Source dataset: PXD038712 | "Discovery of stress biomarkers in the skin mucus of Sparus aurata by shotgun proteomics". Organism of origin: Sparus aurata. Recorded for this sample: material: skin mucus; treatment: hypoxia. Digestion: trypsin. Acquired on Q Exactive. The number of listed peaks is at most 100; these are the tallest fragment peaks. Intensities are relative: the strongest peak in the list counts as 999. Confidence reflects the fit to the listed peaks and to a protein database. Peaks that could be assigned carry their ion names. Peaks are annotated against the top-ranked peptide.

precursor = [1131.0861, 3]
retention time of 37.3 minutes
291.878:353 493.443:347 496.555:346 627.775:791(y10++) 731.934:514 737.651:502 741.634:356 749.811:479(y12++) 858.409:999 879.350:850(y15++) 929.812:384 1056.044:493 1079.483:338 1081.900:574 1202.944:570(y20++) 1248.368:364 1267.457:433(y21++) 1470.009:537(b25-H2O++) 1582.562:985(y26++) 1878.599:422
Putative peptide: LNPEC[Carbamidomethyl]DEEQDC[Carbamidomethyl]EDGSDEDGC[Carbamidomethyl]QC[Carbamidomethyl]GTRPYR - 60%
Precursor neutral mass: 3390.236 Da